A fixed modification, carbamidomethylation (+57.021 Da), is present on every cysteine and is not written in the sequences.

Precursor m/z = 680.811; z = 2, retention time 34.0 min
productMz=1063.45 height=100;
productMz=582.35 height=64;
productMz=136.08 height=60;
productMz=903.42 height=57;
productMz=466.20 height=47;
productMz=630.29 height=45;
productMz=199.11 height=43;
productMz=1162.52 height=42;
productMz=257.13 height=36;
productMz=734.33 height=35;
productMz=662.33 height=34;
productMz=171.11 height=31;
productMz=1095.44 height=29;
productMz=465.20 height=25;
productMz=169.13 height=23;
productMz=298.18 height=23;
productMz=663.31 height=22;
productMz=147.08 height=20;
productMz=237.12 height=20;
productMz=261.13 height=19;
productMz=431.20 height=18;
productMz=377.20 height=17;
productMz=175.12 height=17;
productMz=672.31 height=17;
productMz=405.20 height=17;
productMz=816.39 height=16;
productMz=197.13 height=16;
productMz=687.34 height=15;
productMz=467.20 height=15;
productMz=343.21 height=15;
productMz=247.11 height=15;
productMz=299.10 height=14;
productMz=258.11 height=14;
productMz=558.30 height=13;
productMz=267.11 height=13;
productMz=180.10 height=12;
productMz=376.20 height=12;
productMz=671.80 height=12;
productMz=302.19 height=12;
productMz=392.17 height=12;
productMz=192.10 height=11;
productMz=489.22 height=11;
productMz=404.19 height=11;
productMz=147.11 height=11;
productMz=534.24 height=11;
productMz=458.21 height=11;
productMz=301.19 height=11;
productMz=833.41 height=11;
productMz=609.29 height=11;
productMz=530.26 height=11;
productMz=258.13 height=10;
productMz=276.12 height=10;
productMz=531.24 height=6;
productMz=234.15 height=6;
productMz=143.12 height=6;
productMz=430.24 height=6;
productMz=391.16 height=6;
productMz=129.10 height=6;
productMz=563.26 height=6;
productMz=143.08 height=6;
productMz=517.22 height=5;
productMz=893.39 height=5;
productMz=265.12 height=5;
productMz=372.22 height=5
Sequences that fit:
* TPVCSEEQSPAR, probability 0.99
Calculated monoisotopic mass: 1359.6089 Da; Cleavages seen: 10 of 11; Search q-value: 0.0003; Species: Gallus gallus
Annotation: 1063.45: y9; 903.42: y8; 630.29: y11²⁺; 199.11: b2; 1162.52: y10; 171.11: a2; 298.18: b3; 175.12: y1; 672.31: precursor-H2O²⁺ isotope; 816.39: y7; 687.34: y6; 343.21: y3; 558.30: y5; 671.80: precursor-H2O²⁺; 458.21: b4; 430.24: y4

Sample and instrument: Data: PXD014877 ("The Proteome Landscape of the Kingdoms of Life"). Proteins were cut into peptides with trypsin. Instrument: Q Exactive (fragmentation by HCD).